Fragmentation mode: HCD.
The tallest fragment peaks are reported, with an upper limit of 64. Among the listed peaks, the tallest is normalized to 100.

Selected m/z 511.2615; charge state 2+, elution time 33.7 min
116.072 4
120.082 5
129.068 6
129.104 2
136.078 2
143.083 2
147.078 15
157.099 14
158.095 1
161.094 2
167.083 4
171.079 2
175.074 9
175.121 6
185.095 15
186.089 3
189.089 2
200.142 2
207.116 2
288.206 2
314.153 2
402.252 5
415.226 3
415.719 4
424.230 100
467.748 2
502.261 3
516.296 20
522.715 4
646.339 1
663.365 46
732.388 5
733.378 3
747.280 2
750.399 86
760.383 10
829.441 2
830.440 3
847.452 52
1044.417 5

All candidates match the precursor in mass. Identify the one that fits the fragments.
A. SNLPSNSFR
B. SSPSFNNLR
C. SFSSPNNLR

B - SSPSFNNLR. b and y ions matched: 2 for A, 10 for B and 5 for C.

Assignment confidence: very high
Marked peaks: 120.082 immonium F, 147.078 a2, 157.099 int(SP-CO), 158.095 y1-NH3, 167.083 int(SP-H2O), 175.074 b2, 175.121 y1, 185.095 int(SP), 288.206 y2, 402.252 y3, 415.226 y7-H2O 2+, 415.719 y7-NH3 2+, 424.230 y7 2+, 467.748 y8 2+, 502.261 parent-H2O 2+, 516.296 y4, 646.339 y5-NH3, 663.365 y5, 732.388 y6-H2O, 733.378 y6-NH3, 750.399 y6, 829.441 y7-H2O, 847.452 y7